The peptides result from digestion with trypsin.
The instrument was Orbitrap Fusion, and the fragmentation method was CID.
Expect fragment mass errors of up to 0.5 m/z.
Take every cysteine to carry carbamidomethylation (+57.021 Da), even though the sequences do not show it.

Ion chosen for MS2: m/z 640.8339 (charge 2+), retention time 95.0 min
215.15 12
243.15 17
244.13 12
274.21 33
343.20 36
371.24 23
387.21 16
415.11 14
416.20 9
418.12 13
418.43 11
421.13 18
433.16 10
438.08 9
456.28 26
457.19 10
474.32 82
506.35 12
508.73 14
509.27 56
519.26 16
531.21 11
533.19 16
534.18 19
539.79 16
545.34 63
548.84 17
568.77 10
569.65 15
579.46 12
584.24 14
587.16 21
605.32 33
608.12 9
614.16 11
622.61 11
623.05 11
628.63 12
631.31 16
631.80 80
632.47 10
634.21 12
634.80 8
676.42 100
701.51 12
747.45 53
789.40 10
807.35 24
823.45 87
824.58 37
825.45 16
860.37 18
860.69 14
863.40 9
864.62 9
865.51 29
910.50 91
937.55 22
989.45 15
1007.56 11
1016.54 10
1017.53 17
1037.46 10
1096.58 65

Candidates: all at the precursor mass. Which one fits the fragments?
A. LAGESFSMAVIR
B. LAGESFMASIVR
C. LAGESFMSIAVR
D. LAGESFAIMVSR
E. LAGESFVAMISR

Choose B, LAGESFMASIVR.

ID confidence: 99%
Peaks accounted for: 274.21 (y2), 343.20 (a4), 371.24 (b4), 387.21 (y3), 474.32 (y4), 545.34 (y5), 548.84 (y10²⁺), 605.32 (b6), 631.80 (p-H2O²⁺), 676.42 (y6), 789.40 (b8-H2O), 807.35 (b8), 823.45 (y7), 824.58 (y7+i), 910.50 (y8), 989.45 (b10-H2O), 1007.56 (b10), 1096.58 (y10)